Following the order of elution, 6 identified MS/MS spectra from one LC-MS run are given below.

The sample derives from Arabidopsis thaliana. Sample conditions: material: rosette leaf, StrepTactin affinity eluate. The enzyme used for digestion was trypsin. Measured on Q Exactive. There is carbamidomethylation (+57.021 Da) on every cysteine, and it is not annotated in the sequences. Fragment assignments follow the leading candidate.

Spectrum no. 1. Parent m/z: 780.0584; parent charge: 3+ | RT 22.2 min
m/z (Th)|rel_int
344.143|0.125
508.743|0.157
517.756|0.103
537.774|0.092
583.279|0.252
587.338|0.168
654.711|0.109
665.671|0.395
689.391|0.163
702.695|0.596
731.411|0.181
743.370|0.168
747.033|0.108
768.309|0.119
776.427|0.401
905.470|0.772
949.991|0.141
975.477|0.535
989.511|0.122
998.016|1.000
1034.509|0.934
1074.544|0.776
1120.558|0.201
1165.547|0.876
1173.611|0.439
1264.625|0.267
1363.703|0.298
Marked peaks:
344.143	b3
517.756	y9²⁺
537.774	b10²⁺
583.279	y10²⁺
689.391	y6
747.033	y20³⁺
776.427	y7
905.470	y8
975.477	b9
989.511	y18-NH3²⁺
998.016	y18²⁺
1034.509	y9
1074.544	b10
1165.547	y10
1173.611	b11
1264.625	y11
1363.703	y12
Candidates:
1) VDEPSKYGVVVMEESTGRVEK: 90%
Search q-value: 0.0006; Observed mass: 2337.153 Da

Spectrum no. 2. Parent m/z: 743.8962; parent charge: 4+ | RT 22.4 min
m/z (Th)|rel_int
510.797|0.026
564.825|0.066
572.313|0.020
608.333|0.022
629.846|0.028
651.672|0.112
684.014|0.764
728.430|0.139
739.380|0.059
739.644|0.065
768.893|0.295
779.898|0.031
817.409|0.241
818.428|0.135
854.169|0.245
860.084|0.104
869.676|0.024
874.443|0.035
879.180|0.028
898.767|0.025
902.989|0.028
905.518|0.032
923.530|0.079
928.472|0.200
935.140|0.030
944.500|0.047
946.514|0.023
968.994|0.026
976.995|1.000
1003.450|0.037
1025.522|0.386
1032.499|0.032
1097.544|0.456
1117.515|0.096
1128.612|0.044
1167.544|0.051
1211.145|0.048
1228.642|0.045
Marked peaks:
510.797	b10²⁺
608.333	y11²⁺
651.672	y18³⁺
684.014	y19³⁺
739.644	prec-NH3⁴⁺
768.893	y14²⁺
818.428	y15²⁺
905.518	b9-H2O
923.530	b9
928.472	y17²⁺
976.995	y18²⁺
1025.522	y19²⁺
1097.544	y21²⁺
Candidates:
1) HTVSKLIGSPPGYVGYTEGGQLTEAVRR: 90%
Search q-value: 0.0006; Observed mass: 2971.556 Da

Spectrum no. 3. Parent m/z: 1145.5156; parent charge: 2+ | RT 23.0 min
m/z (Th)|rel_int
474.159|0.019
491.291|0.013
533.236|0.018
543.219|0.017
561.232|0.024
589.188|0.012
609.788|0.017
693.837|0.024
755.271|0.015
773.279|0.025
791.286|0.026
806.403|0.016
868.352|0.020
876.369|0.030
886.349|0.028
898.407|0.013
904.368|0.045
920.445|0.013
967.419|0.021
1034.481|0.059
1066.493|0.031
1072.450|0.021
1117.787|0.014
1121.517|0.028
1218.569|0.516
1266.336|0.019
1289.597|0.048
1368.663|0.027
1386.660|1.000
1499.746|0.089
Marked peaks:
474.159	int DGWD
491.291	y5
533.236	a5
543.219	b5-H2O
561.232	b5
609.788	y16²⁺
693.837	y18²⁺
773.279	b7-H2O
791.286	b7
806.403	y10
876.369	a8
886.349	b8-H2O
904.368	b8
920.445	y12
1034.481	y14
1072.450	b10
1121.517	y15
1218.569	y16
1289.597	y17
1368.663	y18-H2O
1386.660	y18
1499.746	y19
Candidates:
1) TTDGWDDLPAPSGGGGGGGGSAVSSK: 90%
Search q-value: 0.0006; Observed mass: 2289.017 Da

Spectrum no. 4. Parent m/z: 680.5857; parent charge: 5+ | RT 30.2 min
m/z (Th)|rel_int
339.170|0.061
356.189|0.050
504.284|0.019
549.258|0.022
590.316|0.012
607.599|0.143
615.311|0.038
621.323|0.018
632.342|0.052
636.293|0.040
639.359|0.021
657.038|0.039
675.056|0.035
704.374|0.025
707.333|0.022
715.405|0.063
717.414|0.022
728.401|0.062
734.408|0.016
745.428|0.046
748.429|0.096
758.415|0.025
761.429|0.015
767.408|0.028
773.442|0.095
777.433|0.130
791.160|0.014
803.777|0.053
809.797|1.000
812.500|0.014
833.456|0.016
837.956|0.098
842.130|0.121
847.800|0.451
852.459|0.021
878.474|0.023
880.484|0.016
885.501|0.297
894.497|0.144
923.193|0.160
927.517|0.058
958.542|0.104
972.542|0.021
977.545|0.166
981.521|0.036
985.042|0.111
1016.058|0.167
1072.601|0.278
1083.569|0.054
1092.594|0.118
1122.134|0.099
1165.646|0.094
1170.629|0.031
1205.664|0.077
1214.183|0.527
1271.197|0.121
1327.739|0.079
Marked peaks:
339.170	b4-NH3
356.189	b4
504.284	int YLLN
590.316	y10²⁺
615.311	b6-NH3
621.323	y5
632.342	b6
639.359	y16³⁺
715.405	y18³⁺
728.401	b7-NH3
745.428	b7
748.429	y19³⁺
773.442	y13²⁺
777.433	y20³⁺
809.797	y21³⁺
837.956	y14²⁺
847.800	y22³⁺
878.474	y7
885.501	y23³⁺
894.497	y15²⁺
923.193	y24³⁺
927.517	b17²⁺
958.542	y16²⁺
972.542	b9
977.545	y25³⁺
1016.058	y17²⁺
1072.601	y18²⁺
1122.134	y19²⁺
1165.646	y20²⁺
1205.664	y21-NH3²⁺
1214.183	y21²⁺
1271.197	y22²⁺
1327.739	y23²⁺
Candidates:
1) INAGIYLLNPSVLDKIELRPTSIEKETFPK: 98%
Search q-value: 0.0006; Observed mass: 3397.892 Da

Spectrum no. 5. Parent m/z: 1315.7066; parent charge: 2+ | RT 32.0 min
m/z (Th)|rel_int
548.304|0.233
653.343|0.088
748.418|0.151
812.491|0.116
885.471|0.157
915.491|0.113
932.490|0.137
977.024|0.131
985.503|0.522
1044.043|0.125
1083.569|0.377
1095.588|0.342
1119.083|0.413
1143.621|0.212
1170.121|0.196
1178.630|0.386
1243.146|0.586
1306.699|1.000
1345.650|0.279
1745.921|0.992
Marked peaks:
548.304	y5
748.418	y7
885.471	y8
915.491	b8
985.503	b18²⁺
1083.569	b20-H2O²⁺
1119.083	b21-H2O²⁺
1143.621	b10
1170.121	b22-NH3²⁺
1178.630	b22²⁺
1306.699	prec-H2O²⁺
1745.921	b16
Candidates:
1) VINDRFGIVEGLMTTVHSITATQK: 90%
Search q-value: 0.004; Observed mass: 2629.399 Da

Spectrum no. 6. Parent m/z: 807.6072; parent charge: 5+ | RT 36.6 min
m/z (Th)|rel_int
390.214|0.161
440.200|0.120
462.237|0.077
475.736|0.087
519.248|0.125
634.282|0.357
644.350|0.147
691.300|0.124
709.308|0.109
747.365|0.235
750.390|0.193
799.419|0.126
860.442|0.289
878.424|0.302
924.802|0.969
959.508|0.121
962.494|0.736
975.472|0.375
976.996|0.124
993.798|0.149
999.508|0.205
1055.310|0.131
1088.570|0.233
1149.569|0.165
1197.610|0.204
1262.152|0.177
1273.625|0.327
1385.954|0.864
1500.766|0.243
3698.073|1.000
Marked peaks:
390.214	y4
519.248	y5
634.282	y6
644.350	y12²⁺
691.300	b6-H2O
709.308	b6
747.365	y7
750.390	y14²⁺
860.442	y8
924.802	y24³⁺
962.494	y25³⁺
975.472	y9
1088.570	y10
1197.610	y21²⁺
Candidates:
1) YTDESLVAAAQLSYQYISDRFLPDKAIDLIDEAGSR: 90%
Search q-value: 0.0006; Observed mass: 4033.000 Da